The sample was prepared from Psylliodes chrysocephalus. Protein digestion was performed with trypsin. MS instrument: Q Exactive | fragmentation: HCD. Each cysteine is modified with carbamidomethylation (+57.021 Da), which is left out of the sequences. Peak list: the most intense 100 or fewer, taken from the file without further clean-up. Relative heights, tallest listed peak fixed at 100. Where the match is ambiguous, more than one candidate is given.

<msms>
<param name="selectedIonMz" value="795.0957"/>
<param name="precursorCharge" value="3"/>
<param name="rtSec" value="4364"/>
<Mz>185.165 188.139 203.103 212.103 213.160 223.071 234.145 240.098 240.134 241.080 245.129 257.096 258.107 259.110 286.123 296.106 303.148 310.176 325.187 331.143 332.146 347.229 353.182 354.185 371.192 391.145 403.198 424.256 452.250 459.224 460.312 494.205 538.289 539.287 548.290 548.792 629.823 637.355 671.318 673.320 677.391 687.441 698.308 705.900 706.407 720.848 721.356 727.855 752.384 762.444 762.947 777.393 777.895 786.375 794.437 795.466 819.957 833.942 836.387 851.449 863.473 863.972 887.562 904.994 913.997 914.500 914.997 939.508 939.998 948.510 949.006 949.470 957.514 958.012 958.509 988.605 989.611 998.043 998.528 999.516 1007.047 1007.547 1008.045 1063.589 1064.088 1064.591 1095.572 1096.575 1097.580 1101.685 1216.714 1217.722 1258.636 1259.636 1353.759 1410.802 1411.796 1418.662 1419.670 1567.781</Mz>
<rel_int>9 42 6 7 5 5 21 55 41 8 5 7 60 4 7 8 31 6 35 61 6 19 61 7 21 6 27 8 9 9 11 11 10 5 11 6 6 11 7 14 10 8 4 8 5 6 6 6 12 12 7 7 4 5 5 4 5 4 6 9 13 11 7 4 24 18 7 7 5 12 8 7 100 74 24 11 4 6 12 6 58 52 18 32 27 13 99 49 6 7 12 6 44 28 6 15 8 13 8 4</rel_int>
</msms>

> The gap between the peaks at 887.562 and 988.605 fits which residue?
The interval measures 101.043 and matches threonine (T), residue mass 101.048.

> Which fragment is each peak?
internal IV-CO 185.165 | internal TT 203.103 | internal IV 213.160 | y2 234.145 | b2-H2O 240.098 | b2-NH3 241.080 | b2 258.107 | b2+i 259.110 | y3 347.229 | b3-H2O 353.182 | b3-H2O+i 354.185 | b3 371.192 | internal STSD 391.145 | b4-H2O 452.250 | y4 460.312 | y12^2 677.391 | y6 687.441 | y13^2 705.900 | y13^2+i 706.407 | y14^2 762.444 | y14^2+i 762.947 | y15^2 819.957 | y16^2 863.473 | y16^2+i 863.972 | y8 887.562 | y17-H2O^2 904.994 | y17^2 913.997 | y17^2+i 914.500 | y17^2+2i 914.997 | y18-H2O^2 948.510 | y18-H2O^2+i 949.006 | y18^2 957.514 | y18^2+i 958.012 | y18^2+2i 958.509 | y9 988.605 | y9+i 989.611 | y19-H2O^2 998.043 | y19-NH3^2 998.528 | y19^2 1007.047 | y19^2+i 1007.547 | y19^2+2i 1008.045 | y20^2 1063.589 | y20^2+i 1064.088 | y20^2+2i 1064.591 | y10 1101.685 | y11 1216.714 | y11+i 1217.722 | y13 1410.802 | y13+i 1411.796

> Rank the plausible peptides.
EQIVSTSDIGHDLTTVNLLLSK
P(correct): 99%
Alternative assignments: none in contention

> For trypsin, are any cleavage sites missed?
Zero missed sites.